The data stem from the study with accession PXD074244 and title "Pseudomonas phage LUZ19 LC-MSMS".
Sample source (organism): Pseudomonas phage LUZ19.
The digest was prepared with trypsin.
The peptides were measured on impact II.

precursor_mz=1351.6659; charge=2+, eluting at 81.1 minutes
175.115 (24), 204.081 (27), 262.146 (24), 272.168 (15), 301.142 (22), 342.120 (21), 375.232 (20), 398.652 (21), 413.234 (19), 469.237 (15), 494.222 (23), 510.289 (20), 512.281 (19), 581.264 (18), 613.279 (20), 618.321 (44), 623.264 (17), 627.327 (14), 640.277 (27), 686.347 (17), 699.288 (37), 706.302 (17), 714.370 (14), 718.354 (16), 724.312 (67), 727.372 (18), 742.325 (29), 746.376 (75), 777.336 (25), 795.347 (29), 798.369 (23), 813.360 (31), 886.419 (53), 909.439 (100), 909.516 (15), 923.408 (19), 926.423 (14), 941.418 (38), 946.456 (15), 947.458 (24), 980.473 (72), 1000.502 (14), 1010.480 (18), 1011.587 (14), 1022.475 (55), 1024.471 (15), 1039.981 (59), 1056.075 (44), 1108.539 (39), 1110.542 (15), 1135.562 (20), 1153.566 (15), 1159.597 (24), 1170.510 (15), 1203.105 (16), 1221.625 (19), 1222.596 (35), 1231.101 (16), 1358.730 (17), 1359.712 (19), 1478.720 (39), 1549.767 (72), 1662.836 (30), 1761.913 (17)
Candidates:
1. EIGPDETAQVIAQELQAYQNELSR	99%
Formula: C115H184N32O43 | Monoisotopic mass: 2701.3195 Da | Mass error: -0.8 ppm | Share of listed intensity explained: 50% | Bonds covered: 14 of 23 | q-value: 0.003 | Protein match: Tail tubular protein A (gp33, A9J7B9) | Location: 136-159 | Precursor neutral mass: 2701.317 Da | Peptide ends: one end was not made by the enzyme
Peak assignments:
175.115 24 n/a
204.081 27 n/a
262.146 24 y2
272.168 15 n/a
301.142 22 n/a
342.120 21 n/a
375.232 20 y3
398.652 21 n/a
413.234 19 n/a
469.237 15 n/a
494.222 23 b5-H2O
510.289 20 n/a
512.281 19 n/a
581.264 18 n/a
613.279 20 n/a
618.321 44 y5
623.264 17 b6-H2O
627.327 14 n/a
640.277 27 n/a
686.347 17 n/a
699.288 37 n/a
706.302 17 n/a
714.370 14 n/a
718.354 16 n/a
724.312 67 b7-H2O
727.372 18 n/a
742.325 29 b7
746.376 75 y6
777.336 25 n/a
795.347 29 b8-H2O
798.369 23 n/a
813.360 31 b8
886.419 53 n/a
909.439 100 y7
909.516 15 n/a
923.408 19 b9-H2O
926.423 14 n/a
941.418 38 b9
946.456 15 n/a
947.458 24 n/a
980.473 72 y8
1000.502 14 n/a
1010.480 18 n/a
1011.587 14 n/a
1022.475 55 b10-H2O
1024.471 15 n/a
1039.981 59 n/a
1056.075 44 n/a
1108.539 39 y9
1110.542 15 n/a
1135.562 20 b11-H2O
1153.566 15 b11
1159.597 24 n/a
1170.510 15 n/a
1203.105 16 n/a
1221.625 19 y10
1222.596 35 n/a
1231.101 16 n/a
1358.730 17 n/a
1359.712 19 n/a
1478.720 39 y12
1549.767 72 y13
1662.836 30 y14
1761.913 17 y15